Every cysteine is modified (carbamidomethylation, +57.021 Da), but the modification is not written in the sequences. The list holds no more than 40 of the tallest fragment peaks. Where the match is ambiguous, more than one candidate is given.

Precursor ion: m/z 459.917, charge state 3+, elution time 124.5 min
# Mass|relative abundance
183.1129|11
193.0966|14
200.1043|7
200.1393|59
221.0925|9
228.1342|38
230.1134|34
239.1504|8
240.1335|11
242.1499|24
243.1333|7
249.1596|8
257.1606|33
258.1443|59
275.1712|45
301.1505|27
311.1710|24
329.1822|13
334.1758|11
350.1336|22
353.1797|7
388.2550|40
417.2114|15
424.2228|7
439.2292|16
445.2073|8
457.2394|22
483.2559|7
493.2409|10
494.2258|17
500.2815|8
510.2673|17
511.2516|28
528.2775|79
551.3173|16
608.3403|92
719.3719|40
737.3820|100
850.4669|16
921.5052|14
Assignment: NLTQALEGYIQK
Posterior probability: 99%
Molecular formula: C61H100N16O20
Explained intensity: 89%
Cleavages seen: 9 of 11
Source protein: Uncharacterized protein aq_2088 (aq_2088, O67861)
Position in protein: 28-39
Ions assigned: 275.1712 -> y2+, 388.2550 -> y3+, 551.3173 -> y4+, 608.3403 -> y5+, 737.3820 -> y6+, 850.4669 -> y7+, 921.5052 -> y8+, 228.1342 -> b2+, 329.1822 -> b3+, 457.2394 -> b4+, 528.2775 -> b5+, 257.1606 -> y2-H2O+, 258.1443 -> y2-NH3+, 719.3719 -> y6-H2O+, 311.1710 -> b3-H2O+, 439.2292 -> b4-H2O+, 510.2673 -> b5-H2O+, 511.2516 -> b5-NH3+, 200.1393 -> a2+, 500.2815 -> a5+, 193.0966 -> internal GY-CO, 200.1043 -> internal QA, 221.0925 -> internal GY, 230.1134 -> internal TQ, 242.1499 -> internal IQ, 243.1333 -> internal LE, 301.1505 -> internal TQA, 334.1758 -> internal GYI, 350.1336 -> internal EGY

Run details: Taxon: Aquifex aeolicus. Sample conditions: strain: VF5; material: cells; medium: SME mineral medium with thiosulfate under H2/CO2; time: late exponential phase; extract: total protein extract (5% SDS), S-Trap digestion. Digest: trypsin. The mass spectrometer used was Q Exactive, with HCD as the fragmentation method.